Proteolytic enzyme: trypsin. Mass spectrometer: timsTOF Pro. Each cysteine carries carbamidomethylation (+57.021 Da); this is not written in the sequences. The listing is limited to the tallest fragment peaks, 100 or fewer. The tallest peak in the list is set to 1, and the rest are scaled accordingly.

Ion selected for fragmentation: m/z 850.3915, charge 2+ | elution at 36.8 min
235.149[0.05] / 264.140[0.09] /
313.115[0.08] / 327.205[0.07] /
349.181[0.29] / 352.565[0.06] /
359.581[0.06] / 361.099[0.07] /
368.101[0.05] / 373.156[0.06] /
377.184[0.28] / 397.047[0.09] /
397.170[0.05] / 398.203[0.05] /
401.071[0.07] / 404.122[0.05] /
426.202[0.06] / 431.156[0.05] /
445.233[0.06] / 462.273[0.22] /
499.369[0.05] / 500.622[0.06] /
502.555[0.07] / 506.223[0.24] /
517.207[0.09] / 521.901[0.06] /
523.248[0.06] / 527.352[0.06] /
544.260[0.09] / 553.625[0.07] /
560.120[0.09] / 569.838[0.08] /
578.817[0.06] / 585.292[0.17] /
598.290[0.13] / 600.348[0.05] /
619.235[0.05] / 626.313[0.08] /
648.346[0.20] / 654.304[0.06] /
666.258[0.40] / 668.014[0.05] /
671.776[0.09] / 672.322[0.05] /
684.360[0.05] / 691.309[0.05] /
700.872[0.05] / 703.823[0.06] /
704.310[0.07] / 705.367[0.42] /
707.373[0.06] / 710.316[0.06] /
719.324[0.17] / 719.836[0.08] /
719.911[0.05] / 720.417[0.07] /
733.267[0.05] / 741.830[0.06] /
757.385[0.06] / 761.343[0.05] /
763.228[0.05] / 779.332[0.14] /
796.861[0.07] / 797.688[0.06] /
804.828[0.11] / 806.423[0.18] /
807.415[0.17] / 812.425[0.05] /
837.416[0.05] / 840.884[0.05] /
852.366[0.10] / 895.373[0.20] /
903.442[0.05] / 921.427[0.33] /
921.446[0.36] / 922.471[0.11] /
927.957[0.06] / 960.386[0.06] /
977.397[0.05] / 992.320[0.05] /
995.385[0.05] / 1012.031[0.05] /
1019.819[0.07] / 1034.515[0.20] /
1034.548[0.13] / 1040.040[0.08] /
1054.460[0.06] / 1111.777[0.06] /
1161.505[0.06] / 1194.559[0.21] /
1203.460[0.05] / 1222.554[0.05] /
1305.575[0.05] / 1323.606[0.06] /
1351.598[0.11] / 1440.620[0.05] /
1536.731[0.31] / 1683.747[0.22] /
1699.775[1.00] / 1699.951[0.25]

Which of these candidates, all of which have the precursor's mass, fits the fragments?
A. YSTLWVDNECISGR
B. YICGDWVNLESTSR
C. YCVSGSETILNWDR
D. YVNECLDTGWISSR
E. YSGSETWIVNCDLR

D; YVNECLDTGWISSR.

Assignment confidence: 99%
Explained peaks: 349.181 y3, 462.273 y4, 648.346 y5, 705.367 y6, 806.423 y7, 921.446 y8, 1034.515 y9, 1194.559 y10, 1323.606 y11, 719.324 y12++, 1536.731 y13, 377.184 b3, 506.223 b4, 666.258 b5, 779.332 b6, 1351.598 b11, 445.233 y4-NH3, 903.442 y8-H2O, 1305.575 y11-H2O, 710.316 y12-H2O++, 761.343 b6-H2O, 977.397 b8-H2O, 235.149 a2, 1699.775 prec, 404.122 int. NEC, 517.207 int. NECL